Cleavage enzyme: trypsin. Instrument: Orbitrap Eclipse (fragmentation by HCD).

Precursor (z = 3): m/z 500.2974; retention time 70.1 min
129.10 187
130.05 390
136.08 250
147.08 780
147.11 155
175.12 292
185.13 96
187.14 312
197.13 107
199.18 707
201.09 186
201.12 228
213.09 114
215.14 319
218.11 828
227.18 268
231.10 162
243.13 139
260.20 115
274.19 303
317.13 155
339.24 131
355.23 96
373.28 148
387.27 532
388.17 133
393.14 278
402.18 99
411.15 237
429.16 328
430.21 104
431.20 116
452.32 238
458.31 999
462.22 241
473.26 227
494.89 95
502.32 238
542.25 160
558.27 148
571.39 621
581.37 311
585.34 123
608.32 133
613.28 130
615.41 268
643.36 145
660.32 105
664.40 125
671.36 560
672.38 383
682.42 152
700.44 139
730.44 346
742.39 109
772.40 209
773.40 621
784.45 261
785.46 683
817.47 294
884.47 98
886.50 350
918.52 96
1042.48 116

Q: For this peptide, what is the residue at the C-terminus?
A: Lysine (K)

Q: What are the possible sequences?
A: KPLLETSDLELLK, probability 0.99

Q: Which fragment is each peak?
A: 129.10: y1-H2O | 147.11: y1 | 187.14: y3++ | 260.20: y2 | 339.24: b3 | 373.28: y3 | 452.32: b4 | 502.32: y4 | 581.37: b5 | 615.41: y5 | 664.40: b6-H2O | 682.42: b6 | 730.44: y6 | 817.47: y7 | 884.47: b8 | 918.52: y8

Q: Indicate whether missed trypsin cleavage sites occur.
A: The peptide contains none.

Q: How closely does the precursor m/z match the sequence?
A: A theoretical m/z of 500.2957 puts the error at +3.3 ppm.

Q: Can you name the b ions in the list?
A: b3, b4, b5, b6 and b8.